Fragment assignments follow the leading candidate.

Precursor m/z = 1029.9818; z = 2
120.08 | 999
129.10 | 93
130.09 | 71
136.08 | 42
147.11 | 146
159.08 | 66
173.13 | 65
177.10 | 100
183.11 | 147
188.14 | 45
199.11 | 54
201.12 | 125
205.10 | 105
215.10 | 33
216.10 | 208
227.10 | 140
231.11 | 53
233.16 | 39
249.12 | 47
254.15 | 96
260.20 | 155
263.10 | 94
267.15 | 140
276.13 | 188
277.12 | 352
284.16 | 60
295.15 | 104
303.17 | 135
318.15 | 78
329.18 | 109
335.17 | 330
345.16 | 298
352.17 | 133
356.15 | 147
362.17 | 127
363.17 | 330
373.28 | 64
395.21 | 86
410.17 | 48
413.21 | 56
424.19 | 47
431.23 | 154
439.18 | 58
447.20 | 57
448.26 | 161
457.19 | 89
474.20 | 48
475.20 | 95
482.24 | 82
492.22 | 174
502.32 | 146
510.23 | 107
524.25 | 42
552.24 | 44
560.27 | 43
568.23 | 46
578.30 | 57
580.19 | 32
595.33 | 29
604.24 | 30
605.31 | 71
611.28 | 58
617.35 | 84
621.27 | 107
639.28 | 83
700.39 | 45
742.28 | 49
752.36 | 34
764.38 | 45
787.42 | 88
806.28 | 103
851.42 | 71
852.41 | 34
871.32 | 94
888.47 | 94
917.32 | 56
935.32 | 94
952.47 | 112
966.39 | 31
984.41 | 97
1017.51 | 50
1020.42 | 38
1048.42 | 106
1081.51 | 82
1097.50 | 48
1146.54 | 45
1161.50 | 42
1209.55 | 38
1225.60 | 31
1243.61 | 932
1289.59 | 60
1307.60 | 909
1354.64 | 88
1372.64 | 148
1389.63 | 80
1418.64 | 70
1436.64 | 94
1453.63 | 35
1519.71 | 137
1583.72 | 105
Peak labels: 120.08 is immonium F, 129.10 is y1-H2O, 130.09 is y1-NH3, 147.11 is y1, 173.13 is a2, 183.11 is b2-H2O, 201.12 is b2, 216.10 is SAG internal, 254.15 is b3-H2O, 260.20 is y2, 276.13 is AGF internal, 329.18 is b4, 352.17 is GFF internal, 356.15 is EPE internal, 363.17 is SAGF internal, 373.28 is y3, 424.19 is FFE internal, 457.19 is PEET internal, 502.32 is y4, 605.31 is b6-H2O, 617.35 is y5, 700.39 is y6-CH4SO, 752.36 is b7, 764.38 is y6, 787.42 is y7-CH4SO, 851.42 is y7, 888.47 is y8-CH4SO, 952.47 is y8, 1017.51 is y9-CH4SO, 1081.51 is y9, 1243.61 is y11-CH4SO, 1289.59 is y11-H2O, 1307.60 is y11, 1372.64 is y12-CH4SO, 1418.64 is y12-H2O, 1436.64 is y12, 1519.71 is y13-CH4SO, 1583.72 is y13
Possible identities:
1. ISAGFFEPEETSM[Oxidation]DEILK (0.99)
Modified residues: oxidation on M13
Monoisotopic mass: 2057.9503 Da
Matched intensity: 56%
Bonds covered: 14 of 17
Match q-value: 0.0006
Precursor neutral mass: 2057.949 Da
Residues whose order the peaks leave open: I1-S2, A3-G4, P8-E9

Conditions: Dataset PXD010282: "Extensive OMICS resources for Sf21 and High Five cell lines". The study's record names Spodoptera frugiperda and Trichoplusia ni. Experimental condition: strain: Sf21; material: cells; extract: tryptic peptides, high pH reversed-phase prefractionated; method: MaxQuant Andromeda peak list, HCD FTMS. Proteins were proteolysed with trypsin. Where isotope peaks gave a fragment's charge, it was converted to its singly charged m/z.